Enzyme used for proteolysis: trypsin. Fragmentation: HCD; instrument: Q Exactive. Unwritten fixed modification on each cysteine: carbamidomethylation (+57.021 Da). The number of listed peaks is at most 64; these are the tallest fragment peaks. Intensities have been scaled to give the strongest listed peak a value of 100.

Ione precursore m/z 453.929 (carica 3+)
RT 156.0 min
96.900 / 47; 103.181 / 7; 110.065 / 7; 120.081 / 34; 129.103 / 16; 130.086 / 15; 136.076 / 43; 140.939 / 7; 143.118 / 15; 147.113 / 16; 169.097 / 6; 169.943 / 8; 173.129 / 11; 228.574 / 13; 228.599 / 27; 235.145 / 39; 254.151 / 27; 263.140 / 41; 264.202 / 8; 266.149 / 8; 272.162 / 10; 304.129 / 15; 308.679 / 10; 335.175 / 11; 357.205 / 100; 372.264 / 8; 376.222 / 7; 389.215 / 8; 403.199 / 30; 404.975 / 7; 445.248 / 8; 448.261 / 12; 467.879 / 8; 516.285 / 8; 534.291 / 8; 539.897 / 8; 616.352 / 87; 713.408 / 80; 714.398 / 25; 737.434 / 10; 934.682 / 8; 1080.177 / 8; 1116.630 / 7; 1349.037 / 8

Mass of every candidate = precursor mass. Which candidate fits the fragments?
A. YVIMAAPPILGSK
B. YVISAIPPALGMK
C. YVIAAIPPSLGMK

The peptide is YVISAIPPALGMK (B).

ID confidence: 99%
What each peak is:
357.205,y7++
616.352,y6+
713.408,y7+
136.076,imm(Y)
263.140,b2+
235.145,a2+
254.151,internal ISA-H2O
147.113,y1+
129.103,y1-H2O+
130.086,y1-NH3+
448.261,y4+
335.175,y3+
308.679,y6++
272.162,internal ISA
266.149,internal PPA
534.291,b5+
445.248,b4-H2O+
516.285,b5-H2O+
376.222,b3+
169.097,internal PA